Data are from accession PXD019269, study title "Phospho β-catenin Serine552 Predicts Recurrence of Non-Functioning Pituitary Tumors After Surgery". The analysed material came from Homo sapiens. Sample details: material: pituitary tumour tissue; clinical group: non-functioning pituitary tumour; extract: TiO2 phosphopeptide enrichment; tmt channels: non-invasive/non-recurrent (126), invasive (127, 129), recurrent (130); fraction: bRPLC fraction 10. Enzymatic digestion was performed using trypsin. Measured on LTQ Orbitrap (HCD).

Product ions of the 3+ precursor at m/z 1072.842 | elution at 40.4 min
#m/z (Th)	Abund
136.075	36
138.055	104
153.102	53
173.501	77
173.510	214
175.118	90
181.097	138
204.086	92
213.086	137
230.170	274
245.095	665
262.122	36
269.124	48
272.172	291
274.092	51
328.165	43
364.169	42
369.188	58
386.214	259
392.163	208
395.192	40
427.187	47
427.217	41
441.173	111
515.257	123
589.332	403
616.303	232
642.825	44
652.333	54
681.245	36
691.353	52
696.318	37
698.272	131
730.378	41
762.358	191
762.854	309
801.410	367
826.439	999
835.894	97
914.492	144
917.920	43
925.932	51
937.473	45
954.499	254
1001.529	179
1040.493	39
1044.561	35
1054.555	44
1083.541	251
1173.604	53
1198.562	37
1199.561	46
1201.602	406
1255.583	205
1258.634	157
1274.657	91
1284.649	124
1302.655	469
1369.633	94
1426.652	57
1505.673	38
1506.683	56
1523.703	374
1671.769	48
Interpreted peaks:
175.118 y1 +R
272.172 y2 +P
386.214 y3 +N
515.257 y4 +E
616.303 y5 +T
826.439 y7 +PL
954.499 y8 +Q
1083.541 y9 +E
1198.562 y10 +D
1255.583 y11 +G
1369.633 y12 +N
1426.652 y13 +G
1523.703 y14 +P
762.358 y14^2+
835.894 y15^2+ +F
589.332 b3 +AC(+57.02)K(+229.16)
801.410 b5 +PD
914.492 b6 +L
1001.529 b7 +S
1201.602 b9 +AE
1302.655 b10 +T
369.188 y3-NH3
937.473 y8-NH3
1506.683 y14-NH3
1199.561 y22-H2O^2+
1054.555 b8-H2O
1284.649 b10-H2O
642.825 b10-H2O^2+
691.353 b11-H2O^2+
1173.604 a9
1274.657 a10
213.086 internal-PD
245.095 internal-PM(+15.99)
269.124 internal-PGN
392.163 internal-PM(+15.99)F
441.173 internal-PGNGD
652.333 internal-PLTENP
730.378 internal-C(+57.02)K(+229.16)PD
230.170 cleaved tag
762.854 y14^2+ isotope
Proposed peptides:
#1 AC(+57.02)K(+229.16)PDLSAETPM(+15.99)FPGNGDEQPLTENPR, 70%
#2 AC(+57.02)K(+229.16)PDLSAETP(+15.99)MFPGNGDEQPLTENPR, 30%
Same sequence; the site is what is uncertain.
Protein: Pro-opiomelanocortin (POMC, P01189)
Residues: 49-75
Observed mass: 3215.504 Da